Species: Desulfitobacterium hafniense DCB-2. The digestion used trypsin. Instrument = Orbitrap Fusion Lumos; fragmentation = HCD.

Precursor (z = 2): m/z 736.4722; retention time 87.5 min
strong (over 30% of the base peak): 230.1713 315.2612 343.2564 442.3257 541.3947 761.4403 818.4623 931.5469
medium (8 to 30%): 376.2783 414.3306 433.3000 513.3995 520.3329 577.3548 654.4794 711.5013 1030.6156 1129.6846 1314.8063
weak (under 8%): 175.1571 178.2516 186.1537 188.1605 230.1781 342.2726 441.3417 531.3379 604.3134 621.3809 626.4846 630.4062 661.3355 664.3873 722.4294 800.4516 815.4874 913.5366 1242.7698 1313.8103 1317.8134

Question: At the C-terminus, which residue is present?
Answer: Lysine, i.e. K.

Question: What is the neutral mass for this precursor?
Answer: Taking the proton mass 1.00728 off the m/z and then multiplying by 2 gives 1470.930 Da.

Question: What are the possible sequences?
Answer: [+229.1629]-LVVIGPSGSGK[+229.1629]
P(correct): 99%

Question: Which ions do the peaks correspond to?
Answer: intact tag 230.1713; a1+ 315.2612; b1+ 343.2564; y1+ 376.2783; a2+ 414.3306; y2+ 433.3000; b2+ 442.3257; a3+ 513.3995; y3+ 520.3329; b3+ 541.3947; y4+ 577.3548; a4+ 626.4846; b4+ 654.4794; y5+ 664.3873; b5+ 711.5013; y6+ 761.4403; y7-H2O+ 800.4516; y7+ 818.4623; y8-H2O+ 913.5366; y8+ 931.5469; y9+ 1030.6156; y10+ 1129.6846

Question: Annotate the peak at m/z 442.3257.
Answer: The peak at m/z 442.3257 belongs to b2+, i.e. the first 2 residues (LV), charge 1+.

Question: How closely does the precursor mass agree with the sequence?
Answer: Compared with the calculated m/z (736.4661), the error amounts to +8.3 ppm.

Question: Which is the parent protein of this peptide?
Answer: ABC transporter related (Dhaf_1042, B8FZM8), residues 30 to 40.

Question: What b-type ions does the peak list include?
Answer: b1, b2, b3, b4 and b5.